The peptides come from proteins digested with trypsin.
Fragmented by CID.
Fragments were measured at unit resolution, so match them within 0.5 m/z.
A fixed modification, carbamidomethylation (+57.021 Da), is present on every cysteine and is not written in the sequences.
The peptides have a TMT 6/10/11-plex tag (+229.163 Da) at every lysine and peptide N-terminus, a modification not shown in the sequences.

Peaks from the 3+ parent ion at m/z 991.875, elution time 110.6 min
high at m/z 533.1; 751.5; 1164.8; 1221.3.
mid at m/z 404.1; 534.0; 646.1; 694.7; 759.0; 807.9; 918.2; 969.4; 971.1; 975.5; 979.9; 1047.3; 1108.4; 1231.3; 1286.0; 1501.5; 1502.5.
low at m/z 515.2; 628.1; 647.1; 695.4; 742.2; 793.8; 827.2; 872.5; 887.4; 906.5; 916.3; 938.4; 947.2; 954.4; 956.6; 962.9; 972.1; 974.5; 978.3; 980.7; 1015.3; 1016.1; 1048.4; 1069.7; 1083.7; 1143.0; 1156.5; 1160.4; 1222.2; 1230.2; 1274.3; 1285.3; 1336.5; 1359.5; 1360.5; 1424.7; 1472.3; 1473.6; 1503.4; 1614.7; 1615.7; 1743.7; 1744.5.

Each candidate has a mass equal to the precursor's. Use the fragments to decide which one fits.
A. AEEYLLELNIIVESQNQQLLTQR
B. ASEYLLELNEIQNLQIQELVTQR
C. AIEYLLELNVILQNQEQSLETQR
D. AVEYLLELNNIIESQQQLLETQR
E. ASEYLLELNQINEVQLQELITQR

Option D, AVEYLLELNNIIESQQQLLETQR. The matched b and y ions number 2 for A, 3 for B, 7 for C, 17 for D and 6 for E.

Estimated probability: 99%
Explained peaks:
y3+ +TQR 404.1
y4+ +E 533.1
y5+ +L 646.1
y6+ +L 759.0
y7+ +Q 887.4
y8+ +Q 1015.3
y10+ +SQ 1230.2
y11+ +E 1359.5
y12+ +I 1472.3
b6+ 918.2
b7+ +E 1047.3
b8+ +L 1160.4
b9+ +N 1274.3
b10++ +N 694.7
b11+ +I 1501.5
b11++ 751.5
b12+ +I 1614.7
b12++ 807.9
b13+ +E 1743.7
b13++ 872.5
b15++ +SQ 979.9
b17++ +QQ 1108.4
b18++ +L 1164.8
b19++ +L 1221.3
b20++ +E 1286.0
y5-H2O+ 628.1
b15-H2O++ 971.1
a10+ 1360.5
y4+ M+1 534.0
y5+ M+1 647.1
b7+ M+1 1048.4
b11+ M+1 1502.5
b13+ M+1 1744.5